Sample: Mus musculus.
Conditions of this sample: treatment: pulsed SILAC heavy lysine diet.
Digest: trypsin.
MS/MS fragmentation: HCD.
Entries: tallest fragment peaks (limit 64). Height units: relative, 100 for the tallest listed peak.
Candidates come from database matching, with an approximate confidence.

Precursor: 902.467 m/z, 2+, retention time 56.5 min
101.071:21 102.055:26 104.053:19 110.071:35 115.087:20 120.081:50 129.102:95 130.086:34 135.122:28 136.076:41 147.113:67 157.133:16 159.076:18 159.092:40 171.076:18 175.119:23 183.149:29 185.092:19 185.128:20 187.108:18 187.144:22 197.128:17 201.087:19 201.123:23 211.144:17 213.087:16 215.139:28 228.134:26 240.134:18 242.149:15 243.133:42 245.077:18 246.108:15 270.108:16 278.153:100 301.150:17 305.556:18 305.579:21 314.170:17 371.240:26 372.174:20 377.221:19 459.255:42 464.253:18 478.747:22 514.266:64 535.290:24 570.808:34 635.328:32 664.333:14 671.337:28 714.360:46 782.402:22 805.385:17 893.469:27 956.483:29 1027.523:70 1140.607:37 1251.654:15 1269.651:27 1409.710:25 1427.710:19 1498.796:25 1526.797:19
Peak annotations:
mz,ion
278.15,y2
129.10,y1-H2O
1027.52,b9
147.11,y1
514.27,b9²⁺
714.36,b6
243.13,int IE
1140.61,b10
570.81,b10²⁺
130.09,y1-NH3
635.33,b11²⁺
956.48,b8
215.14,b2
893.47,p-H2O²⁺
1269.65,b11
371.24,b3
102.06,immonium E
1409.71,b13-H2O
1498.80,a14
535.29,y5
187.14,a2
478.75,b8²⁺
185.13,int AI
104.05,immonium M
1526.80,b14
201.09,int EA
377.22,y3
1427.71,b13
159.08,int AS
464.25,y4
187.11,int SV
197.13,b2-H2O
314.17,int IEA
157.13,int AI-CO
664.33,y6
Rank 1: TIRPMDIEAIEASVMK - high, 99%
Modifications: none | Monoisotopic mass: 1802.9270 Da | Bonds covered: 11 of 15 | Residues whose order the peaks leave open: T1-I2, P4-D6, I7-E8